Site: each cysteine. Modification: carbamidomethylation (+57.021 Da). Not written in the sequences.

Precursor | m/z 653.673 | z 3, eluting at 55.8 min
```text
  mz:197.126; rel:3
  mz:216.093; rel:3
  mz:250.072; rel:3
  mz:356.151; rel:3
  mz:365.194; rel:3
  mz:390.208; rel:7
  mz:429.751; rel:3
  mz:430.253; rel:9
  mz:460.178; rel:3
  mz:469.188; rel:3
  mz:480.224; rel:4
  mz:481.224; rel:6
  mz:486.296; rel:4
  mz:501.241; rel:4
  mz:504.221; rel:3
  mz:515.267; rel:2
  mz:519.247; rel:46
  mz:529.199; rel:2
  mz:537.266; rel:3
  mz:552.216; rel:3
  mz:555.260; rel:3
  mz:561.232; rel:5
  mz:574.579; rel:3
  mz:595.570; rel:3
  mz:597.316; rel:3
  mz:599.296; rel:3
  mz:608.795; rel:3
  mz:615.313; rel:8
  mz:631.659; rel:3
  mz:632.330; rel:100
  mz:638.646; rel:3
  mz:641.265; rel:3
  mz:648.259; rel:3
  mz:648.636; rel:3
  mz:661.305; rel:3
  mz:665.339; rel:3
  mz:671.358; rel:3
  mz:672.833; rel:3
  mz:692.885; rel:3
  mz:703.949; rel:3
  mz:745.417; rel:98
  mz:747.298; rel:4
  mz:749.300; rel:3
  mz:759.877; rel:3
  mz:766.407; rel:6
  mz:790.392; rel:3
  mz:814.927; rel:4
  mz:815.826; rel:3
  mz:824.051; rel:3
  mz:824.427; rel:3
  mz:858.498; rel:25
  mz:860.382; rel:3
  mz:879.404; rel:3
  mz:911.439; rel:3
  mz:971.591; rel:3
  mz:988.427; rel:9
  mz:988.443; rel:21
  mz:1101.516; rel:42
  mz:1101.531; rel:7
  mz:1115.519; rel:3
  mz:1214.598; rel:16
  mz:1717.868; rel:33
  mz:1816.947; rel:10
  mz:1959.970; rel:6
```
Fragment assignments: 632.330 (y5), 745.417 (y6), 519.247 (y4), 1717.868 (y15), 858.498 (y7), 988.443 (b10), 1214.598 (b12), 1816.947 (y16), 615.313 (y5-NH3), 390.208 (y3), 1101.531 (b11), 766.407 (y13^2), 501.241 (y4-H2O), 486.296 (y8^2), 814.927 (y14-H2O^2), 429.751 (y7^2), 599.296 (b12-NH3^2), 971.591 (y8)
Proposed peptide: AAVADMKDGEIILLENTR, firm
Calculated mass: 1958.0143 Da
Backbone bonds with an ion: 9 of 17
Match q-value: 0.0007
Measured neutral mass: 1957.997 Da

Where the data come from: Digest: trypsin.